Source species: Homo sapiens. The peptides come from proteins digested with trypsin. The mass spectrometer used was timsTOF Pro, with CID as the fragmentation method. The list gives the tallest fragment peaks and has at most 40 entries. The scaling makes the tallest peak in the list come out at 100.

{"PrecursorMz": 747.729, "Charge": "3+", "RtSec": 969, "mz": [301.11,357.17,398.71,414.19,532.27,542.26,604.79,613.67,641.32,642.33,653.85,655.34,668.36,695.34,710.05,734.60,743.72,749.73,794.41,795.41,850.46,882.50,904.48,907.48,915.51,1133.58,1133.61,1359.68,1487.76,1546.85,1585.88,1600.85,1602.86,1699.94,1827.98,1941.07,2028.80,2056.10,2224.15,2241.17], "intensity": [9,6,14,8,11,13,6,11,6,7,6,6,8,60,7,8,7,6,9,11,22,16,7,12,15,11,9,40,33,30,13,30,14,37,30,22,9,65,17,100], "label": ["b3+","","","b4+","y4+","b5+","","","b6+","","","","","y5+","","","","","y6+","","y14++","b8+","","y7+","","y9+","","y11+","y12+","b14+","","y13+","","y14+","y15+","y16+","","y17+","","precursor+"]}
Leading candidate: NADLQVLKPEPELVYEDLR [99%]
Modifications: none
Chemical formula: C100H161N25O33
Calculated monoisotopic mass: 2240.1689 Da
Explained intensity: 75%
Source protein: Polymeric immunoglobulin receptor (PIGR, P01833)
Protein positions: 232-250
Organism: Homo sapiens
Measured neutral mass: 2240.165 Da
Order taken from the database: N1-A2, P9-E10, P11-E12, E16-R19